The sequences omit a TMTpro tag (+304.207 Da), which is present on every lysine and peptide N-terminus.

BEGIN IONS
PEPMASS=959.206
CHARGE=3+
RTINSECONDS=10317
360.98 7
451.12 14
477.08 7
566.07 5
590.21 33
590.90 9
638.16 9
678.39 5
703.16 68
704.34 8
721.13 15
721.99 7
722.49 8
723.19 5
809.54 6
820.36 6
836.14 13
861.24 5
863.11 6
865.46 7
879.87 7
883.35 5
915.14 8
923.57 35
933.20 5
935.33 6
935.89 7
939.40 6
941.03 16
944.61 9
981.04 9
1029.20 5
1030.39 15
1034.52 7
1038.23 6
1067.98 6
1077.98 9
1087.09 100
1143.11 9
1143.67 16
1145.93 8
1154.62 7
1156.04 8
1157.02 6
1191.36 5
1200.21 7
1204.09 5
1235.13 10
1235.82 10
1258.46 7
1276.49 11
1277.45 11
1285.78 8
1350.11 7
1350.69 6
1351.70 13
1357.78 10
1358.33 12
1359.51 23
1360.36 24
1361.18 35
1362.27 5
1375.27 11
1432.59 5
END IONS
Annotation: 451.12: y1 +K, 721.13: y3 +NR, 360.98: y3²⁺, 836.14: y4 +D, 935.33: y5 +V, 1034.52: y6 +V, 1276.49: y8 +LE, 1432.59: y10 +GV, 809.54: y12²⁺ +NA, 923.57: y14²⁺ +VE, 981.04: y15²⁺ +D, 1038.23: y16²⁺ +D, 1087.09: y17²⁺ +P, 1143.67: y18²⁺ +L, 1200.21: y19²⁺ +L, 1235.82: y20²⁺ +A, 477.08: b2 +TA, 590.21: b3 +L, 703.16: b4 +L, 915.14: b6 +PD, 1030.39: b7 +D, 1258.46: b9 +VE, 722.49: b11²⁺ +NA, 1204.09: b20-H2O²⁺, 1077.98: b18²⁺ or y17-H2O²⁺, 704.34: b4 13C, 721.99: y3 13C
Possible sequences:
* TALLPDDVENAGVLEVVDNRK - 99%
Mods: only the fixed ones | Explained intensity: 56% | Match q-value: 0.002 | Neutral mass: 2874.596 Da

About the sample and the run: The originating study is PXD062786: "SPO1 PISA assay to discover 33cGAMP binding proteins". Sample source (organism): Bacillus phage SPO1. Sample details: material: phage-infected cell lysate; extract: soluble protein after heat treatment (PISA); multiplexed conditions: buffer control, 3′3′-cGAMP 200 µM, 3′3′-cGG 200 µM; heat gradient 48–58 °C. Proteins were digested with trypsin. For these measurements the instrument was Orbitrap Eclipse and fragmentation was done by CID. Fragment masses are of low resolution, good to about 0.5 m/z.